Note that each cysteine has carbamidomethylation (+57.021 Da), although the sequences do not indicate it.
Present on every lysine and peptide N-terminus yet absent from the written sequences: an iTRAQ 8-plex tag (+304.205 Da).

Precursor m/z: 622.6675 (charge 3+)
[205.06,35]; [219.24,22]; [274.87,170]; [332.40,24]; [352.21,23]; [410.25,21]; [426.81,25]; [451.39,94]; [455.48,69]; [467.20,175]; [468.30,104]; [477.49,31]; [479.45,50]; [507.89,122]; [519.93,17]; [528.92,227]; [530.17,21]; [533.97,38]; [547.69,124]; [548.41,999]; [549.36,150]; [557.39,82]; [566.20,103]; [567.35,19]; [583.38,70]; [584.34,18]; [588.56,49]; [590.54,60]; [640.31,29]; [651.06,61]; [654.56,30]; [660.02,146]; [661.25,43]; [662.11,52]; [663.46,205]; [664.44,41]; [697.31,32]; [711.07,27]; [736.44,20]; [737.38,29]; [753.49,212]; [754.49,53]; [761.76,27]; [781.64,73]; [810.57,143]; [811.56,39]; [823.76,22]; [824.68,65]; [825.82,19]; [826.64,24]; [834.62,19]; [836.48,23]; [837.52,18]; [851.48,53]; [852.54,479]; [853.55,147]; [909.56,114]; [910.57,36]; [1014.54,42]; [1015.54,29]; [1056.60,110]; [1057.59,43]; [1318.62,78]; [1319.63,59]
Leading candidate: YDGLVGM[+15.9949]FDPK
Assignment confidence: firm
Close rivals: -
Modified residues: oxidation on M7
Molecular formula: C71[13C]14H132N18[15N]2O24S
Monoisotopic mass: 1864.9854 Da
Bond coverage: 9 of 10
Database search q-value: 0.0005
Source protein: Histidine--tRNA ligase, cytoplasmic (Hars1, Q4QQV4)
Residues: 363-373
Measured neutral mass: 1864.981 Da
Order not shown by the fragments: Y1-D2
Interpreted peaks:
- 548.41: y2
- 852.54: b5
- 528.92: b7++
- 753.49: b4
- 663.46: y3
- 274.87: y2++
- 549.36: y2 isotope
- 853.55: b5 isotope
- 660.02: b9++
- 810.57: y4
- 507.89: y6++
- 909.56: b6
- 1056.60: b7
- 451.39: y1
- 557.39: y7++
- 1318.62: b9
- 583.38: b2
- 455.48: b6++
- 651.06: b9-H2O++
- 1319.63: b9 isotope
- 754.49: b4 isotope
- 479.45: y5++
- 1057.59: b7 isotope
- 1014.54: y6
- 664.44: y3 isotope
- 811.56: y4 isotope
- 910.57: b6 isotope
- 640.31: b3
- 1015.54: y6 isotope
- 426.81: b5++
- 332.40: y3++
- 584.34: b2 isotope

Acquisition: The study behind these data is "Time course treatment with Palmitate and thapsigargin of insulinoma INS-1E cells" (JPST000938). Species of origin: Rattus rattus. Recorded for this sample: material: INS-1E insulinoma cells; strain: INS-1E. Digest: trypsin. The spectra come from LTQ Orbitrap Velos, and fragmentation was by CID. MS2 resolution: low (0.5 m/z tolerance).